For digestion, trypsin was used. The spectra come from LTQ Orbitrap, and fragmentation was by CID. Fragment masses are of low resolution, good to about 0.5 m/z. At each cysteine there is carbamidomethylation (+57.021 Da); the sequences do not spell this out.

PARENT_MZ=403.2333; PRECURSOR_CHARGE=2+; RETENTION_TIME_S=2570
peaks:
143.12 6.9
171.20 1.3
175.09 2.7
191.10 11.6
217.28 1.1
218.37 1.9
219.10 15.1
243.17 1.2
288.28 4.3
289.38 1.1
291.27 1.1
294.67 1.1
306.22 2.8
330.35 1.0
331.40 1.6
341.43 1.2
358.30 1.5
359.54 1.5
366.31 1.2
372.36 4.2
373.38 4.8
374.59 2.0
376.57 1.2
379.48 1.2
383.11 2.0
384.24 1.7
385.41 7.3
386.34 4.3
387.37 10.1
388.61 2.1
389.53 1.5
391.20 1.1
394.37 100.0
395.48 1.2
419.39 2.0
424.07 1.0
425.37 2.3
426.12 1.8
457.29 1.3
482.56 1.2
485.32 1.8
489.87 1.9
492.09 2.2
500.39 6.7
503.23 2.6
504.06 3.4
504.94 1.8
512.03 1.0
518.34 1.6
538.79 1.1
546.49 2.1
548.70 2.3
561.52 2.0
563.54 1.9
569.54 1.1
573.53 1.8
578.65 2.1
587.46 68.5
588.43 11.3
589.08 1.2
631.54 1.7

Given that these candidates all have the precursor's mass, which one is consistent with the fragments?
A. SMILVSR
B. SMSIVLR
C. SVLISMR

B
Series b and y, matched ions: 6 for A, 12 for B and 5 for C.

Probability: 99%
Assigned peaks: 175.09 [y1], 288.28 [y2], 387.37 [y3], 587.46 [y5], 219.10 [b2], 306.22 [b3], 191.10 [a2], 394.37 [prec-H2O(2+)], 588.43 [y5 13C]